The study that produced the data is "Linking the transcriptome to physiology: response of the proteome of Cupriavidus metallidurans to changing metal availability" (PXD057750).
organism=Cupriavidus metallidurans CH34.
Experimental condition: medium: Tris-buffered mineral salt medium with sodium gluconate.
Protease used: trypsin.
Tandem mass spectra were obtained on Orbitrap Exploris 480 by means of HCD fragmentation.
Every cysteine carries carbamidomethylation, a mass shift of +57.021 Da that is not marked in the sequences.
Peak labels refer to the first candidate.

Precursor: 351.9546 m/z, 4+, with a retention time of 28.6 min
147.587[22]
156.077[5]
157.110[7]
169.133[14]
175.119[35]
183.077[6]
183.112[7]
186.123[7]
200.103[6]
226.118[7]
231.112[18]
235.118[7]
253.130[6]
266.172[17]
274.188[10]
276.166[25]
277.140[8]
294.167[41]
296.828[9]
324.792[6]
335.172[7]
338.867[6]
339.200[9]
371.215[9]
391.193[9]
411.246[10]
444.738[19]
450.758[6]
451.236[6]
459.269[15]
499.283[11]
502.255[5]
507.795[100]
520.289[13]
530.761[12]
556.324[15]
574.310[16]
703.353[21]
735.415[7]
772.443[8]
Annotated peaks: 507.795 [y8²⁺] | 294.167 [b2] | 175.119 [y1] | 147.587 [b2²⁺] | 266.172 [a2] | 556.324 [y9²⁺] | 459.269 [y7²⁺] | 520.289 [y4] | 499.283 [y8-NH3²⁺] | 371.215 [y9³⁺] | 339.200 [PQL internal] | 277.140 [b2-NH3] | 772.443 [y6-NH3] | 226.118 [PQ internal] | 157.110 [y1-H2O] | 235.118 [HP internal] | 450.758 [y7-NH3²⁺] | 338.867 [y8³⁺]
Call: RHPPQLRPTFR, probability 99%
Modified residues: none
Formula: C63H101N23O14
Cleavages seen: 5 of 10
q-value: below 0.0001
Protein match: Cyclase family protein (Rmet_1641, Q1LMV2)
Protein's organism: Cupriavidus metallidurans
Measured neutral mass: 1403.789 Da